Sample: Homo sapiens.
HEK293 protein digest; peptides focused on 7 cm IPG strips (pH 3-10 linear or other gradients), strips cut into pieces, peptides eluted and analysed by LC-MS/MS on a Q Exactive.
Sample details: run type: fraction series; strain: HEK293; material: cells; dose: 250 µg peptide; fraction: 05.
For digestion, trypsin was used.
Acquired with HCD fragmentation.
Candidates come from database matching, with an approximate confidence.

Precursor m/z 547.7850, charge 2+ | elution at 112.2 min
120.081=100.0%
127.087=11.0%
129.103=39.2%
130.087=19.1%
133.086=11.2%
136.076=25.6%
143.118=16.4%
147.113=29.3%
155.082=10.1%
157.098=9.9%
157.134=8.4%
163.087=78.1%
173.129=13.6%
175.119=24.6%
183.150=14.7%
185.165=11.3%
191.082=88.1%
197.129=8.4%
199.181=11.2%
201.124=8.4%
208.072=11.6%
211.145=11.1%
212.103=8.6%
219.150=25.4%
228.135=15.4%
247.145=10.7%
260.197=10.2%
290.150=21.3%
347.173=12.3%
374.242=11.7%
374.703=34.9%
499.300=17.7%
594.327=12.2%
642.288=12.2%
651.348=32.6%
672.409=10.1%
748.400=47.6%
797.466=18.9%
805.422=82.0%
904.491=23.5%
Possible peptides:
1. (carb)-FVGPGGYNLK, very high, 99%
Modified residues: carbamylation on the N-terminus
Formula: C51H75N13O14
Theoretical neutral mass: 1093.5556 Da
Bonds covered: 8 of 9
From protein: Polyribonucleotide nucleotidyltransferase 1, mitochondrial (PNPT1, Q8TCS8)
Residues whose order the peaks leave open: G6-Y7
Ion assignments:
y1	147.113
y2	260.197
y3	374.242
y5	594.327
y6	651.348
y7	748.400
y7++	374.703
y8	805.422
y9	904.491
b1	191.082
b2	290.150
b3	347.173
y1-H2O	129.103
y1-NH3	130.087
a1	163.087
int GP-CO	127.087
int GP	155.082
int VG	157.098
int GPG	212.103
int NL	228.135
immonium F	120.081
immonium Y	136.076